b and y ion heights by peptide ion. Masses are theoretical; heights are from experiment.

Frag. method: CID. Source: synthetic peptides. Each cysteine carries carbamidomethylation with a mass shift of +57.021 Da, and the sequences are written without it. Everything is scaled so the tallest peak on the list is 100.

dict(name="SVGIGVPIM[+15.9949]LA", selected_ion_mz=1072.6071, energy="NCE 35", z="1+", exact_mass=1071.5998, peaks=[(985.575, 2, "y(10)"), (983.559, 25, "b(10)"), (886.507, 23, "y(9)"), (870.475, 4, "b(9)"), (829.485, 3, "y(8)"), (723.440, 3, "b(8)"), (716.401, 9, "y(7)"), (659.380, 4, "y(6)"), (560.311, 100, "y(5)"), (350.174, 4, "y(3)")])

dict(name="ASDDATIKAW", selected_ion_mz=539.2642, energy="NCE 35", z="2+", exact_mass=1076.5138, peaks=[(1006.484, 2, "y(9)"), (919.452, 28, "y(8)"), (873.431, 95, "b(9)"), (804.425, 21, "y(7)"), (802.394, 33, "b(8)"), (689.398, 36, "y(6)"), (674.299, 41, "b(7)"), (618.361, 100, "y(5)"), (561.215, 18, "b(6)"), (517.313, 67, "y(4)"), (503.746, 15, "y(9)^2"), (460.167, 46, "b(5)"), (437.219, 7, "b(9)^2"), (404.229, 74, "y(3)"), (389.130, 25, "b(4)"), (276.134, 54, "y(2)"), (274.103, 8, "b(3)"), (205.097, 48, "y(1)"), (159.076, 7, "b(2)")])

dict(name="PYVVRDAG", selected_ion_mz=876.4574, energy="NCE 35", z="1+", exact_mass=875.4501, peaks=[(801.425, 28, "b(7)"), (779.405, 7, "y(7)"), (730.388, 100, "b(6)"), (616.341, 13, "y(6)"), (615.361, 59, "b(5)"), (517.273, 6, "y(5)"), (459.260, 14, "b(4)"), (418.204, 6, "y(4)"), (360.192, 28, "b(3)"), (261.123, 9, "b(2)")])

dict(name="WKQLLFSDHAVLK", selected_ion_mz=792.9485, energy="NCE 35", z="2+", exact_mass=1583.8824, peaks=[(1438.784, 16, "b(12)"), (1325.700, 31, "b(11)"), (1270.715, 56, "y(11)"), (1226.632, 6, "b(10)"), (1155.595, 6, "b(9)"), (1142.657, 50, "y(10)"), (1029.573, 56, "y(9)"), (1018.536, 31, "b(8)"), (916.489, 100, "y(8)"), (903.509, 6, "b(7)"), (816.477, 25, "b(6)"), (769.420, 66, "y(7)"), (719.896, 50, "b(12)^2"), (699.909, 28, "y(12)^2"), (682.388, 22, "y(6)"), (669.408, 44, "b(5)"), (663.354, 25, "b(11)^2"), (635.861, 19, "y(11)^2"), (613.819, 12, "b(10)^2"), (578.301, 3, "b(9)^2"), (567.361, 50, "y(5)"), (556.324, 16, "b(4)"), (515.290, 22, "y(9)^2"), (509.771, 6, "b(8)^2"), (458.748, 9, "y(8)^2"), (452.258, 9, "b(7)^2"), (443.240, 28, "b(3)"), (430.302, 6, "y(4)"), (408.742, 12, "b(6)^2"), (385.214, 9, "y(7)^2"), (359.265, 9, "y(3)"), (315.182, 16, "b(2)"), (260.197, 12, "y(2)")])

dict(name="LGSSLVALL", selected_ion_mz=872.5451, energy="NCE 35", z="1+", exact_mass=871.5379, peaks=[(759.461, 5, "y(8)"), (741.451, 100, "b(8)"), (702.440, 1, "y(7)"), (628.366, 46, "b(7)"), (615.408, 1, "y(6)"), (557.329, 18, "b(6)"), (458.261, 5, "b(5)"), (415.292, 2, "y(4)")])

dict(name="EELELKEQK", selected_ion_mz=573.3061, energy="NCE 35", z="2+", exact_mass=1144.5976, peaks=[(999.499, 22, "b(8)"), (887.520, 53, "y(7)"), (871.441, 56, "b(7)"), (774.436, 60, "y(6)"), (742.398, 11, "b(6)"), (645.393, 98, "y(5)"), (614.303, 13, "b(5)"), (532.309, 53, "y(4)"), (508.785, 35, "y(8)^2"), (501.219, 12, "b(4)"), (500.253, 23, "b(8)^2"), (444.263, 100, "y(7)^2"), (436.224, 3, "b(7)^2"), (404.214, 23, "y(3)"), (387.721, 5, "y(6)^2"), (372.177, 8, "b(3)"), (371.703, 3, "b(6)^2"), (323.200, 3, "y(5)^2"), (275.171, 40, "y(2)"), (259.092, 23, "b(2)")])

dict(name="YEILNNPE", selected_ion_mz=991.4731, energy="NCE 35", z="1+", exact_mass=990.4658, peaks=[(844.420, 6, "b(7)"), (747.367, 100, "b(6)"), (699.367, 25, "y(6)"), (633.324, 19, "b(5)"), (586.283, 12, "y(5)"), (519.281, 2, "b(4)"), (473.199, 10, "y(4)"), (406.197, 7, "b(3)"), (359.156, 6, "y(3)"), (293.113, 2, "b(2)")])